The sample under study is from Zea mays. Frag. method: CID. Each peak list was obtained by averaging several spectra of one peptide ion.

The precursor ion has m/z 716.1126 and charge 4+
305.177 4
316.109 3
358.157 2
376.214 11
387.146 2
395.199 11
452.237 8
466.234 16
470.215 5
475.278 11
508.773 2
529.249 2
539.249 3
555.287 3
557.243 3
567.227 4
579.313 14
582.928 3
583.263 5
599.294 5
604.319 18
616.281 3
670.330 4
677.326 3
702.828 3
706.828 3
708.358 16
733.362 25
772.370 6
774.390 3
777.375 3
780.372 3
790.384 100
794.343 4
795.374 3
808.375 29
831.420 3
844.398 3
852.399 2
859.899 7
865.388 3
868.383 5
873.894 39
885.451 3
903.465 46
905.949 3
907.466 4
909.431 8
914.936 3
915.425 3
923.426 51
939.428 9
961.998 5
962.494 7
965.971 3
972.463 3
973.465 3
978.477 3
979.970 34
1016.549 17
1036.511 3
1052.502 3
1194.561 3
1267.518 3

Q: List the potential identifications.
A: ASHVALEC(+57.02)ALQSHPNMVILGQ(+0.98)EVAASK
Confidence in the match: very strong

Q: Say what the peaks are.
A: 790.384: y8, 923.426: b17++, 903.465: y9, 873.894: b16++, 979.970: b18++, 808.375: b15++, 733.362: y7, 604.319: y6, 1016.549: y10, 708.358: b7, 466.234: b5, 579.313: b6, 395.199: b4, 376.214: y4, 475.278: y5, 939.428: b9, 452.237: y9++, 962.494: y18++ iso1, 772.370: y8-H2O, 470.215: b9++, 868.383: b8, 961.998: y18++, 583.263: b16+++ iso1, 305.177: y3, 316.109: internal-GQ(+0.98)E, 539.249: b15+++, 885.451: y9-H2O, 582.928: b16+++, 1036.511: b19++, 555.287: internal-PNMVI, 1052.502: b10, 865.388: b16-NH3++, 702.828: b13++, 508.773: y10++, 358.157: internal-Q(+0.98)EV